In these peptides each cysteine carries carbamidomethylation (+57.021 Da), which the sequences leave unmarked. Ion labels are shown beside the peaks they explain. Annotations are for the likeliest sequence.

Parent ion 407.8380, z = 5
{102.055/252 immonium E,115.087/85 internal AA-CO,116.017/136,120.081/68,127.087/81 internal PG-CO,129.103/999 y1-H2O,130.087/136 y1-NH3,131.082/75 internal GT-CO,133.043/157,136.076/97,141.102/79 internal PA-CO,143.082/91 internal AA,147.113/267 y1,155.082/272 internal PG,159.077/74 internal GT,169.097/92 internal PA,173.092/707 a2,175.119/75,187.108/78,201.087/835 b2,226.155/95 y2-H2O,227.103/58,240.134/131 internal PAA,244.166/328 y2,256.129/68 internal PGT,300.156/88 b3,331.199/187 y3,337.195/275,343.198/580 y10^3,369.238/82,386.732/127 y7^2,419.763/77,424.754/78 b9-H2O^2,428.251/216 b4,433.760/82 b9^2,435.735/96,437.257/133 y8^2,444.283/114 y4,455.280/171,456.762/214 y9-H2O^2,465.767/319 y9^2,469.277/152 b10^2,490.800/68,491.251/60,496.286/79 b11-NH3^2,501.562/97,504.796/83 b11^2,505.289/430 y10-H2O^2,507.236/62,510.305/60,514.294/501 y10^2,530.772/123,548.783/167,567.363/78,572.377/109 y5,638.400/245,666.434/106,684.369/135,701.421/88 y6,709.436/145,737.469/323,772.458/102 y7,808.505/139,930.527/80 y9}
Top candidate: AEVKKPAAAAAPGTAEKLSPK [0.99]
Elemental formula: C90H155N25O28
Bonds covered: 15 of 20
Species: Homo sapiens
Measured neutral mass: 2034.154 Da

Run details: Biological source: Homo sapiens. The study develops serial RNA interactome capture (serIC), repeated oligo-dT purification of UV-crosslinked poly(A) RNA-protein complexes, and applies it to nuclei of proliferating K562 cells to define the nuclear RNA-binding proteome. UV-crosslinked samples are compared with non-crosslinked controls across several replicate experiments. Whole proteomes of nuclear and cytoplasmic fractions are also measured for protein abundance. Conditions of this sample: strain: K562; material: cytoplasmic fraction; extract: total protein; method: nanoLC-MS/MS Q Exactive Plus, data-dependent. Fragmentation by HCD.